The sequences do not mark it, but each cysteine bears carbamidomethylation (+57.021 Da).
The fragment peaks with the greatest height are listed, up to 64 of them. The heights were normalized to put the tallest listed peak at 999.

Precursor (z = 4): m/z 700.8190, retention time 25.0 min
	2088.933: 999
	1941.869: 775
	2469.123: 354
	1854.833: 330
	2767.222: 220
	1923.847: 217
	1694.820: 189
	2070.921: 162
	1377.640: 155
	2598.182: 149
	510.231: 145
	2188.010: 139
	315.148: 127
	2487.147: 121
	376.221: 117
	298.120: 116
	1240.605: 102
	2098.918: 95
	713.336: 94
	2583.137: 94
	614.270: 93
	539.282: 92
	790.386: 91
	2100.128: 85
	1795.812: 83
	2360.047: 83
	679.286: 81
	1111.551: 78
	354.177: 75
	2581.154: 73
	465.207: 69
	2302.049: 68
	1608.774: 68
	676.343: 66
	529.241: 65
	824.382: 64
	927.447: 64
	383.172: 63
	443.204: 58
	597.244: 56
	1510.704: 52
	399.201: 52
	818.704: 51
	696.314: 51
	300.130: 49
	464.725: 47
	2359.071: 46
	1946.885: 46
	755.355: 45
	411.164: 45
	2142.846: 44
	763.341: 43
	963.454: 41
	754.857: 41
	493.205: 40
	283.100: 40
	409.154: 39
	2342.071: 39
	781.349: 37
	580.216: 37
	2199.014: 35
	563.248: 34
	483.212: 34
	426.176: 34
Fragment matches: -
Best hit: not identified

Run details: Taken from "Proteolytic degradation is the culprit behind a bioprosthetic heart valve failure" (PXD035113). Source organism: Homo sapiens. Enzymatic digestion was performed using trypsin. Measured on maXis.